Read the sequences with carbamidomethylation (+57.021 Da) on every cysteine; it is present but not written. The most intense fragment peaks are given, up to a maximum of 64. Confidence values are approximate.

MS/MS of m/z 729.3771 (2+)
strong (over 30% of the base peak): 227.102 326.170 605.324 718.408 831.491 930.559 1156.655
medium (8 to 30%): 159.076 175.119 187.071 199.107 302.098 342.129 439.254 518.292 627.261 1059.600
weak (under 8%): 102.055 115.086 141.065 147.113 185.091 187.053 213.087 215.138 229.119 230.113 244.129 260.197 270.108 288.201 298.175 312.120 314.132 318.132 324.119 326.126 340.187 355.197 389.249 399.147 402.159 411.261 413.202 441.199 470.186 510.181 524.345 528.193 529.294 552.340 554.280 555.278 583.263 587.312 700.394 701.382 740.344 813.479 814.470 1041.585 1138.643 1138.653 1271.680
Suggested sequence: DADPEVLLSETIR
Estimated confidence: confident
Other possibilities: nothing close
Explained intensity: 92%
Bonds covered: 11 of 12
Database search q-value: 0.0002
Neutral mass: 1456.740 Da
Stretches of unproven order: D1-A2
Annotation: imm. E (102.055); a2 (159.076); y1 (175.119); internal DP-CO (185.091); b2 (187.071); internal PE-CO (199.107); internal DP (213.087); internal TI (215.138); internal PE (227.102); internal EV (229.119); y2 (288.201); b3 (302.098); internal DPE-H2O (324.119); internal PEV (326.170); internal DPE (342.129); y3 (389.249); b4 (399.147); internal PEVL (439.254); internal DPEV (441.199); b5-H2O (510.181); y4 (518.292); b5 (528.193); internal PEVLL (552.340); y5-H2O (587.312); y5 (605.324); b6 (627.261); y6-H2O (700.394); y6-NH3 (701.382); y6 (718.408); b7 (740.344); y7-H2O (813.479); y7-NH3 (814.470); y7 (831.491); y8 (930.559); y9-H2O (1041.585); y9 (1059.600); y10-H2O (1138.643); y10 (1156.655); y11 (1271.680)

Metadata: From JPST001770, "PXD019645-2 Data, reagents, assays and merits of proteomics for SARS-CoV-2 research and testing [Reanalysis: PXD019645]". Protease for the digest: trypsin. MS instrument: Orbitrap Fusion Lumos.